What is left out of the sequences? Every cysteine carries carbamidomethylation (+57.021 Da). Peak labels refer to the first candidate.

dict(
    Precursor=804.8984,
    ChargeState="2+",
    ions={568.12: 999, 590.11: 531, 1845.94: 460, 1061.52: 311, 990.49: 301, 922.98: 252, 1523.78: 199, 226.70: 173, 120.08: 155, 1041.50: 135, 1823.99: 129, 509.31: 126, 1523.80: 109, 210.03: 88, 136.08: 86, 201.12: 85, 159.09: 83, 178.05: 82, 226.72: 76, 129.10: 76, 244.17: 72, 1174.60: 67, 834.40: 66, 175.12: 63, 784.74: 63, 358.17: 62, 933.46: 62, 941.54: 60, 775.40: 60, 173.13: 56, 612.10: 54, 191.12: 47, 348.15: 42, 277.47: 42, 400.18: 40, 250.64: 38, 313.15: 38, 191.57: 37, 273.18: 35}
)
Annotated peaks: 175.12 y1, 834.40 y8, 933.46 y9, 990.49 y10, 1061.52 y11, 1174.60 y12, 775.40 b8, 191.12 a2, 120.08 immonium F
Leading candidate: FASEIAGVDDLGTTGR
Posterior probability: 90%
Modified residues: none | Calculated mass: 1607.7791 Da | Explained intensity: 21% | Cleavages seen: 6 of 15 | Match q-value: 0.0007 | Protein match: NADH-ubiquinone oxidoreductase 75 kDa subunit, mitochondrial (NDUFS1, P28331) | Position in protein: 185-200 | Species: Homo sapiens | Order not shown by the fragments: F1-E4, D9-G15

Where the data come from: Origin (species): Homo sapiens. Sample details: material: cell lysate immunoprecipitate; genotype: USP20-Flag overexpression; treatment: control IgG pull-down. The peptides result from digestion with trypsin. What were the spectra measured on? Orbitrap Exploris 480. Fragment peaks have been charge-reduced to 1+ wherever their charge could be determined.